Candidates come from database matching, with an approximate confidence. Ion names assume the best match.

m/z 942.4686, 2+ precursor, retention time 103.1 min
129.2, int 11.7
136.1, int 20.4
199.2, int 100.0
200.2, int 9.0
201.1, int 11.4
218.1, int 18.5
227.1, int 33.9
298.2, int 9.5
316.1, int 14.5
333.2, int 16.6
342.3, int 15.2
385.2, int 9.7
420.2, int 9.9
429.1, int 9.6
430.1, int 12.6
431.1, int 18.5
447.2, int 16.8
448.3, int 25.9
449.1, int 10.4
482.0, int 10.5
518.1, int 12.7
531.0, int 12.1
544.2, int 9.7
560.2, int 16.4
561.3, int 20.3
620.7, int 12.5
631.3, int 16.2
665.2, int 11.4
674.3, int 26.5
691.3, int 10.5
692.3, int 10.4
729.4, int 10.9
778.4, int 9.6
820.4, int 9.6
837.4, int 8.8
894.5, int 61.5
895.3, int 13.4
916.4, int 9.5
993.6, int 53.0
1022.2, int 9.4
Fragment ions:
199.2 a2
894.5 y8
993.6 y9
227.1 b2
674.3 y6
448.3 y4
136.1 imm. Y
561.3 y5
218.1 y2
431.1 y4-NH3
333.2 y3
342.3 b3
316.1 y3-NH3
895.3 y8 isotope
430.1 y4-H2O
129.2 y1-H2O
201.1 y2-NH3
449.1 y4 isotope
544.2 b5
820.4 y7-NH3 or y15-H2O++
429.1 b4
837.4 y7
Sequence: LIDSDEAFVGYLLDDAK, probability 99%
Molecular formula: C85H130N18O30 | Mass error: +1.4 ppm | Explained intensity: 72% | Cleavages seen: 12 of 16 | Measured neutral mass: 1882.923 Da

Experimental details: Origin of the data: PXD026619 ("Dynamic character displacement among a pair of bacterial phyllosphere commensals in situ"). Species in the dataset: Rhizobium sp. Leaf68 and Sphingomonas sp. Leaf257. Digestion was done with trypsin. Precursors were fragmented using HCD; instrument: Orbitrap Fusion. The fragment scans are low resolution (about ±0.5 m/z).